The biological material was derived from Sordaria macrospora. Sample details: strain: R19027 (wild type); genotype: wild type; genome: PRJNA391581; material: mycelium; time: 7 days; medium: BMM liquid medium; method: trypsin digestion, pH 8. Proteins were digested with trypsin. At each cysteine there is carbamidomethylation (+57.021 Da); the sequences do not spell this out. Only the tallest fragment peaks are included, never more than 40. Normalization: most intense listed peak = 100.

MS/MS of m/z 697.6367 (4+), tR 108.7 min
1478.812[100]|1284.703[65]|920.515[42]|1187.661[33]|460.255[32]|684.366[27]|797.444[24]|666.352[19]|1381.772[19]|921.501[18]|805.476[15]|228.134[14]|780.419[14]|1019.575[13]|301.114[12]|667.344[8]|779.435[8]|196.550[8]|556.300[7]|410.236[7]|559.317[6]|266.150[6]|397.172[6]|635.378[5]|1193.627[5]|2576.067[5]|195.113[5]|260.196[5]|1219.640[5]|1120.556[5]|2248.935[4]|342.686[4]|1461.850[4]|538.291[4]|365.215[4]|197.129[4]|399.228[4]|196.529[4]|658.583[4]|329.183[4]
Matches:
#1 QVTVQQILNGEVPPPPAVN[Deamidated]GLFEVLK | 0.99
PTMs: deamidation on N19
Molecular formula: C128H207N31O38
Precursor mass error: -1.5 ppm
Explained intensity: 87%
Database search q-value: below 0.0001
Source protein: Ysc84 actin-binding domain-containing protein (SMACR_08560, A0A8S9A4L9)
Taxon: Sordaria macrospora
Precursor neutral mass: 2786.518 Da
Fragment matches:
1478.812[100] "y14"|1284.703[65] "y12"|920.515[42] "y8"|1187.661[33] "y11"|460.255[32] "int. PPPPA"|684.366[27] "b6"|797.444[24] "b7"|666.352[19] "b6-H2O"|1381.772[19] "y13"|921.501[18] "?"|805.476[15] "y7"|228.134[14] "b2"|780.419[14] "b7-NH3"|1019.575[13] "y9"|301.114[12] "int. NGE"|667.344[8] "b6-NH3"|779.435[8] "b7-H2O"|196.550[8] "?"|556.300[7] "b5"|410.236[7] "b4-H2O"|559.317[6] "?"|266.150[6] "int. PPA"|397.172[6] "?"|635.378[5] "y5"|1193.627[5] "b11-NH3"|2576.067[5] "?"|195.113[5] "int. PP"|260.196[5] "y2"|1219.640[5] "?"|1120.556[5] "?"|2248.935[4] "?"|342.686[4] "?"|1461.850[4] "?"|538.291[4] "b5-H2O"|365.215[4] "int. PPAV"|197.129[4] "int. VP"|399.228[4] "?"|196.529[4] "?"|658.583[4] "?"|329.183[4] "b3"